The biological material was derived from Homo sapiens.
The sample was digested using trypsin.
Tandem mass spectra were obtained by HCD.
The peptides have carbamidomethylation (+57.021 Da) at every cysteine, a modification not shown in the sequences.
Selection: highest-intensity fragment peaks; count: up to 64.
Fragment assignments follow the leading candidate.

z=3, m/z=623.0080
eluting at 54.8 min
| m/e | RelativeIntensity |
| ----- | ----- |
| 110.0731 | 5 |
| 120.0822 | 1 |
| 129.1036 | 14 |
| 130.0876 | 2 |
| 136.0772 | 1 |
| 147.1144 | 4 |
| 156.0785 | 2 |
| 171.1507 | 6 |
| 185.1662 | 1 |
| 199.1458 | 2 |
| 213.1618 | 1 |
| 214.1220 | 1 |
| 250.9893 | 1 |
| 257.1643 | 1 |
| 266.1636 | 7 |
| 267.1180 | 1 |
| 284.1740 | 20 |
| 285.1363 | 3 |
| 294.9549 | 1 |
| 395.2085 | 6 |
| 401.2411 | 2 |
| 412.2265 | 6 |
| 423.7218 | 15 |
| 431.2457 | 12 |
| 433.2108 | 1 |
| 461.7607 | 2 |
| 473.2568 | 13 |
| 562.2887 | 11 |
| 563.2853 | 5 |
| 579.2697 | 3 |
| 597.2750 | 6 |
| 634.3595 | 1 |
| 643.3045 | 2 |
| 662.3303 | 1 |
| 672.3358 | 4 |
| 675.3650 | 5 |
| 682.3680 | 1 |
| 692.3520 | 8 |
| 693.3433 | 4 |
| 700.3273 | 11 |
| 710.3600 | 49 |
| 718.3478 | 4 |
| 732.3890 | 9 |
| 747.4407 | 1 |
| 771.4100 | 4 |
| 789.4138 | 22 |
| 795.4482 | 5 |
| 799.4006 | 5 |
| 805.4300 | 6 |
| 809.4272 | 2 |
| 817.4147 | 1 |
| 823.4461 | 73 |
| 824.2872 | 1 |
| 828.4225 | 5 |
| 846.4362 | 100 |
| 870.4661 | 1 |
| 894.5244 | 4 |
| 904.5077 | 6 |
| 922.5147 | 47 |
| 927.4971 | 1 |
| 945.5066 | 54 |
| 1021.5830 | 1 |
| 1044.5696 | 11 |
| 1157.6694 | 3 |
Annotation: y1 at 147.1144, y2 at 284.1740, y3 at 431.2457, y4 at 562.2887, y5 at 675.3650, y6 at 732.3890, y7 at 789.4138, y7(2+) at 395.2085, y8 at 846.4362, y8(2+) at 423.7218, y9 at 945.5066, y9(2+) at 473.2568, y10 at 1044.5696, y11 at 1157.6694, b5 at 597.2750, b6 at 710.3600, b7 at 823.4461, b7(2+) at 412.2265, b8 at 922.5147, b8(2+) at 461.7607, b9 at 1021.5830, y1-H2O at 129.1036, y1-NH3 at 130.0876, y2-H2O at 266.1636, b5-H2O at 579.2697, b6-H2O at 692.3520, b7-H2O at 805.4300, b8-H2O at 904.5077, a6 at 682.3680, a7 at 795.4482, a8 at 894.5244, int. VV-CO at 171.1507, int. LV-CO at 185.1662, int. VV at 199.1458, int. LV at 213.1618, int. VGG at 214.1220, int. FH at 285.1363, int. SSIL at 401.2411, imm(H) at 110.0731, imm(F) at 120.0822, imm(Y) at 136.0772
Leading candidate: KMYSSILVVGGGLMFHK 99%
Modified residues: none
Molecular formula: C86H139N21O21S2
Calculated mass: 1865.9896 Da
Mass error: +6.7 ppm
Matched intensity: 90%
Backbone bonds with an ion: 12 of 16
Protein match: Actin-related protein 8 (ACTR8, Q9H981)
Position in protein: 530-546
Observed mass: 1866.002 Da